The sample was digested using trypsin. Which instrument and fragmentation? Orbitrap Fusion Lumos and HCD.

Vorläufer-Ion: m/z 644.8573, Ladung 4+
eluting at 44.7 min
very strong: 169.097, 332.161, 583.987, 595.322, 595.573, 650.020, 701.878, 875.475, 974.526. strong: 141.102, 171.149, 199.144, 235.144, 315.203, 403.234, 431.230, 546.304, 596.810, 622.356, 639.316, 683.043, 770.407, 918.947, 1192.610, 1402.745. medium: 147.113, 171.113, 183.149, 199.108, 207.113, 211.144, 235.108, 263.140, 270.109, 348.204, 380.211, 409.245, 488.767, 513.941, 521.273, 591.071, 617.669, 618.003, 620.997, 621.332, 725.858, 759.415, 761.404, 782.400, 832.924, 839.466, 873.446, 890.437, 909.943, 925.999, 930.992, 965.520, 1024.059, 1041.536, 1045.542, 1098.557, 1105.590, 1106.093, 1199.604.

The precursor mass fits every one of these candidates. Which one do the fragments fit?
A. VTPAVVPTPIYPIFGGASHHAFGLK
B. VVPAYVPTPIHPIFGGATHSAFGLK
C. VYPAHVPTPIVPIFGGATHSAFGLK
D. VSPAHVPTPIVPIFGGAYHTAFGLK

The answer is B. The matched b and y ions number 1 for A, 21 for B, 11 for C and 1 for D.

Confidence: confident
Marked peaks:
* 147.11 = y1 +K
* 622.36 = y6
* 759.42 = y7 +H
* 380.21 = y7(2+)
* 1045.54 = y11
* 1192.61 = y12 +F
* 596.81 = y12(2+)
* 1402.75 = y14 +PI
* 701.88 = y14(2+)
* 770.41 = y15(2+) +H
* 513.94 = y15(3+)
* 875.48 = y17(2+) +PI
* 583.99 = y17(3+)
* 926.00 = y18(2+) +T
* 617.67 = y18(3+)
* 974.53 = y19(2+) +P
* 650.02 = y19(3+)
* 1024.06 = y20(2+) +V
* 683.04 = y20(3+)
* 1105.59 = y21(2+) +Y
* 595.32 = y23(4+) +PA
* 199.14 = b2 +VV
* 761.40 = y15-H2O(2+)
* 965.52 = y19-H2O(2+)
* 171.15 = a2
* 141.10 = internal PA-CO
* 169.10 = internal PA
* 171.11 = internal GL
* 183.15 = internal PI-CO
* 199.11 = internal PT
* 207.11 = internal AY-CO
* 211.14 = internal PI
* 235.11 = internal AY
* 235.14 = internal YV-CO
* 263.14 = internal YV
* 332.16 = internal PAY
* 348.20 = internal PIH
* 409.25 = internal PTPI
* 431.23 = internal VPAY
* 546.30 = internal PTPIH
* 595.57 = y23(4+) isotope
* 618.00 = y18(3+) isotope
* 1106.09 = y21(2+) isotope